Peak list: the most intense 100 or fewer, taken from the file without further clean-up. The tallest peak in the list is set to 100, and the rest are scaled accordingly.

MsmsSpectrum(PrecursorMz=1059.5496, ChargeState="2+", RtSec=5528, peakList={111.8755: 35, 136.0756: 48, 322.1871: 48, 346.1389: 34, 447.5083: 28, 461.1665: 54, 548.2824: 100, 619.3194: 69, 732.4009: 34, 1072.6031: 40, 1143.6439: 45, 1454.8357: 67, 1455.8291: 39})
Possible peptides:
#1 QAYDADPTLANLLLAPEFR, probability 90%
Mods: none
Chemical formula: C96H148N24O30
Precursor mass error: +2.5 ppm
Explained intensity: 84%
Bond coverage: 6 of 18
Observed mass: 2117.085 Da
Residues whose order the peaks leave open: Q1-D6, P7-L9, A10-L13, P16-E17, F18-R19
Assigned peaks: 136.0756 [Y immonium] | 322.1871 [y2] | 346.1389 [b3-NH3] | 461.1665 [b4-NH3] | 548.2824 [y4] | 619.3194 [y5] | 732.4009 [y6] | 1143.6439 [y10] | 1454.8357 [y13] | 1455.8291 [y13 isotope]

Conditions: In terms of species, the sample is from Synechococcus elongatus PCC 7942 = FACHB-805. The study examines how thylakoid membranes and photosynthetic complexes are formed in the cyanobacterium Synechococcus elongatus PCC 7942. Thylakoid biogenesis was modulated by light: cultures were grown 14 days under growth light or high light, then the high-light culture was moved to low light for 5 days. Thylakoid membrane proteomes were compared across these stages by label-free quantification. Digestion of the proteins employed trypsin. What were the spectra measured on? Q Exactive.